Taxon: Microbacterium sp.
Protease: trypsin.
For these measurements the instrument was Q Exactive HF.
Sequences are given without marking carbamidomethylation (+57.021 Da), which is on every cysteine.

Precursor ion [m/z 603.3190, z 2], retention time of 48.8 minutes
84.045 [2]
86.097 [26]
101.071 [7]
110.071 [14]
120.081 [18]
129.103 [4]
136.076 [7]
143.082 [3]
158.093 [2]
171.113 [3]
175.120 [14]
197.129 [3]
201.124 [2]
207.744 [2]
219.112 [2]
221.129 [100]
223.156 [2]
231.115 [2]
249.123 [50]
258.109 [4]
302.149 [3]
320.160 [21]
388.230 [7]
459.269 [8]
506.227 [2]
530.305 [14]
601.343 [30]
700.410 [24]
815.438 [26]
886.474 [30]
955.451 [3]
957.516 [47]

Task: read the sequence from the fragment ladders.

A neutral mass of 1204.623 Da follows from the precursor at m/z 603.3190 with charge 2+.

y series, C-terminal end first, starting from the mass of water plus a proton (19.018):
y1 175.120: +156.102 = R
y ion 388.230: +213.110 = a gap consistent with G + R, or N + V
y ion 459.269: +71.039 = A
y ion 530.305: +71.036 = A
y ion 601.343: +71.038 = A
y ion 700.410: +99.067 = V
y ion 815.438: +115.028 = D
y ion 886.474: +71.036 = A
y ion 957.516: +71.042 = A
From the last y ion up to MH+: 248.11 = a gap consistent with F + T

The b series goes from the N-terminus, and its starting value is a proton (1.007):
b2 249.123: +248.116 = a gap consistent with F + T
b3 320.160: +71.037 = A
b ion 506.227: +186.067 = a gap consistent with W, or A + D, or E + G

Putting the steps together: [gap 248.116]AADVAAA[gap 213.110]R. This is not a full sequence.

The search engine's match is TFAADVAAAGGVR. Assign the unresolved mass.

248.116 = TF (calculated 248.116)
213.110 = GGV (calculated 213.111)
Peptide mass: 1204.620 Da (calculated).

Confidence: 99%
Assignments: 120.081 F immonium | 143.082 internal AA | 158.093 y1-NH3 | 171.113 internal VA | 175.120 y1 | 219.112 internal FA | 221.129 a2 | 231.115 b2-H2O | 249.123 b2 | 258.109 internal AAD | 302.149 b3-H2O | 320.160 b3 | 388.230 y4 | 459.269 y5 | 506.227 b5 | 530.305 y6 | 601.343 y7 | 700.410 y8 | 815.438 y9 | 886.474 y10 | 957.516 y11